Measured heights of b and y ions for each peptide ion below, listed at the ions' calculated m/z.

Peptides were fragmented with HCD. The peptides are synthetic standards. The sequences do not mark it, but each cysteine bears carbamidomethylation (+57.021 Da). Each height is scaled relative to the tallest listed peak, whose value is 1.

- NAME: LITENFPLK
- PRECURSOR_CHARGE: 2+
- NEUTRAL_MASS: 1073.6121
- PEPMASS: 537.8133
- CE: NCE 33
|peak_mz|Abundance|ion|
|:-:|:-:|:-:|
|147.113|0.080|y1|
|227.175|0.160|b2|
|260.197|0.030|y2|
|328.223|0.010|b3|
|357.250|0.500|y3|
|424.729|0.010|y7++|
|504.318|0.090|y4|
|618.361|0.130|y5|
|747.404|0.110|y6|
|848.451|1.000|y7|
|961.535|0.090|y8|

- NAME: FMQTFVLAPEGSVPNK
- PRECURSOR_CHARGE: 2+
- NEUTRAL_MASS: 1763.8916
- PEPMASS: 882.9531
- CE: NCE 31
|peak_mz|Abundance|ion|
|:-:|:-:|:-:|
|147.113|0.050|y1|
|261.156|0.100|y2|
|279.116|0.170|b2|
|358.208|0.950|y3|
|407.175|0.250|b3|
|457.277|0.100|y4|
|508.222|0.120|b4|
|601.330|0.140|y6|
|655.291|0.090|b5|
|754.359|0.090|b6|
|809.419|0.050|y15++|
|827.426|1.000|y8|
|898.463|0.650|y9|
|1011.547|0.590|y10|
|1110.615|0.380|y11|
|1257.684|0.210|y12|
|1358.731|0.130|y13|

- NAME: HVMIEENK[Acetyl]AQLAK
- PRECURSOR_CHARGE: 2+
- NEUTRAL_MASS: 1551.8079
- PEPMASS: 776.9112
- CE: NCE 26
|peak_mz|Abundance|ion|
|:-:|:-:|:-:|
|147.113|0.050|y1|
|218.150|0.040|y2|
|237.135|0.620|b2|
|331.234|0.080|y3|
|368.175|0.110|b3|
|459.293|0.040|y4|
|481.259|0.140|b4|
|512.250|0.110|b8++|
|530.330|0.030|y5|
|547.769|0.090|b9++|
|610.302|0.050|b5|
|611.798|0.040|b10++|
|668.340|0.050|b11++|
|739.344|0.040|b6|
|814.478|0.040|y7|
|943.521|0.100|y8|
|1023.493|0.020|b8|
|1072.563|0.210|y9|
|1094.530|0.050|b9|
|1185.647|0.240|y10|
|1222.589|0.110|b10|
|1316.688|1.000|y11|
|1335.673|0.030|b11|
|1406.710|0.080|b12|
|1415.756|0.110|y12|

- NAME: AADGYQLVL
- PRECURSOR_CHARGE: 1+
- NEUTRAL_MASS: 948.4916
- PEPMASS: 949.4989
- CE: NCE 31
|peak_mz|Abundance|ion|
|:-:|:-:|:-:|
|132.102|0.020|y1|
|143.081|0.130|b2|
|231.170|0.130|y2|
|258.108|0.200|b3|
|315.130|0.490|b4|
|472.313|0.130|y4|
|478.193|0.830|b5|
|606.252|0.910|b6|
|719.336|1.000|b7|
|818.404|0.210|b8|

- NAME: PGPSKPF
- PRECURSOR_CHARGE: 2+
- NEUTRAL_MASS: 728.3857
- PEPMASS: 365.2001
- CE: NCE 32
|peak_mz|Abundance|ion|
|:-:|:-:|:-:|
|155.081|0.700|b2|
|166.086|0.380|y1|
|263.139|1.000|y2|
|282.661|0.040|b6++|
|288.163|0.320|y5++|
|339.166|0.090|b4|
|391.234|0.170|y3|
|467.261|0.240|b5|
|478.266|0.130|y4|
|575.319|0.260|y5|
|632.340|0.560|y6|